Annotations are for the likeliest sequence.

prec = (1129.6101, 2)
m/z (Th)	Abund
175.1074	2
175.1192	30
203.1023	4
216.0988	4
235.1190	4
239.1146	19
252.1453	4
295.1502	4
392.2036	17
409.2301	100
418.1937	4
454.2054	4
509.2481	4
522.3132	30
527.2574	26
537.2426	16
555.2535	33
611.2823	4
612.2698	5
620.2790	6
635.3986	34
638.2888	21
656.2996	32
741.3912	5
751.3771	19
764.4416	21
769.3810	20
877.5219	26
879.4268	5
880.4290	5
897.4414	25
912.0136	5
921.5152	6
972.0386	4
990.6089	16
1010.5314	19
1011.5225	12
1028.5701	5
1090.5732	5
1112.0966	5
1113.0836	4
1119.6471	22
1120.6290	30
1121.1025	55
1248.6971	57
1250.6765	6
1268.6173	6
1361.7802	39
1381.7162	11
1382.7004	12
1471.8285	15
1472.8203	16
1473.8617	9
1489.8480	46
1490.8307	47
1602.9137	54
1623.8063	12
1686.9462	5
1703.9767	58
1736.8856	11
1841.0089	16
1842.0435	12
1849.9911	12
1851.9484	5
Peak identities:
175.1192	y1
409.2301	y3
522.3132	y4
635.3986	y5
764.4416	y6
877.5219	y7
990.6089	y8
1119.6471	y9
1248.6971	y10
1361.7802	y11
1489.8480	y12
1602.9137	y13
1703.9767	y14
1841.0089	y15
1028.5701	y17++
203.1023	b2
418.1937	b4
555.2535	b5
656.2996	b6
769.3810	b7
897.4414	b8
1010.5314	b9
1268.6173	b11
1381.7162	b12
1623.8063	b14
1736.8856	b15
1849.9911	b16
295.1502	y2-NH3
392.2036	y3-NH3
1471.8285	y12-H2O
1472.8203	y12-NH3
1686.9462	y14-NH3
912.0136	y15-H2O++
537.2426	b5-H2O
638.2888	b6-H2O
751.3771	b7-H2O
879.4268	b8-H2O
880.4290	b8-NH3
175.1074	a2
527.2574	a5
741.3912	a7
1121.1025	prec-NH3++
216.0988	internal TN
235.1190	internal PH
239.1146	internal TH
454.2054	internal TNTH
Sequences that fit:
1. TTNTHTLQIEEILELLPHR: 99%
Modifications: none
Formula: C99H164N28O32
Theoretical neutral mass: 2257.2066 Da
Mass error: -0.4 ppm
Bonds covered: 15 of 18
Observed mass: 2257.206 Da

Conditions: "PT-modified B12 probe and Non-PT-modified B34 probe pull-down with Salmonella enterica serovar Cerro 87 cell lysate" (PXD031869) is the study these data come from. The sample was prepared from Salmonella enterica subsp. enterica serovar Cerro. Recorded for this sample: strain: Cerro 87; material: cell lysate pull-down; medium: LB; treatment: PT-modified DNA probe B12 pull-down. Protease for the digest: trypsin. Run on Q Exactive.